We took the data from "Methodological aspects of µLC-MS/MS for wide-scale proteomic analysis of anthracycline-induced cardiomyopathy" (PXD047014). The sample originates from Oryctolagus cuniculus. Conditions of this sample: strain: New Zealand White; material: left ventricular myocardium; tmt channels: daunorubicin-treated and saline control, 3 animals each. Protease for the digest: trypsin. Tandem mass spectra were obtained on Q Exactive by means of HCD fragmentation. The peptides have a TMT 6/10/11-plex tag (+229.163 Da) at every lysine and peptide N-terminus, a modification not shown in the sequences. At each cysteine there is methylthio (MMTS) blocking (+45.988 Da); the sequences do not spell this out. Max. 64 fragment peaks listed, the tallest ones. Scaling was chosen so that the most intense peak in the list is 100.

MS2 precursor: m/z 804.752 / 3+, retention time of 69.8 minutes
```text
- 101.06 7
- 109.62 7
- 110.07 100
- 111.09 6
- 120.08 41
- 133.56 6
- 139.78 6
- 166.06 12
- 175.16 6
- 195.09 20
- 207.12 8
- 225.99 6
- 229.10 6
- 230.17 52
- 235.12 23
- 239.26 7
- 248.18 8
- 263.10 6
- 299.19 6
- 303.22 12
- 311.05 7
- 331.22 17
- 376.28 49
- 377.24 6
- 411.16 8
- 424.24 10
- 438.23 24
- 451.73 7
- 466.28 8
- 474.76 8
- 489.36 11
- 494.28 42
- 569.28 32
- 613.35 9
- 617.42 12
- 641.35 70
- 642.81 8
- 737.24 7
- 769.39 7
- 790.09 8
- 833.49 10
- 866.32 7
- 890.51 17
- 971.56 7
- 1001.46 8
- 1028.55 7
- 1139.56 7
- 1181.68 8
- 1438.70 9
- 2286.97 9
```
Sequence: TYFPHFDFTHGSEQIK (near certain)
Formula: C108[13C]8H164N24[15N]2O30 | Monoisotopic mass: 2411.2316 Da | Share of listed intensity explained: 75% | Backbone bonds with an ion: 11 of 15 | Precursor neutral mass: 2411.234 Da
Peak annotations: {"376.28": "y1+", "489.36": "y2+", "617.42": "y3+", "833.49": "y5+", "890.51": "y6+", "769.39": "y11++", "331.22": "b1+", "494.28": "b2+", "641.35": "b3+", "438.23": "b5++", "569.28": "b7++", "642.81": "b8++", "303.22": "a1+", "466.28": "a2+", "613.35": "a3+", "195.09": "int. HG", "207.12": "int. PH-CO", "235.12": "int. PH", "263.10": "int. FD", "411.16": "int. HGSE", "110.07": "immonium H", "120.08": "immonium F", "230.17": "intact tag"}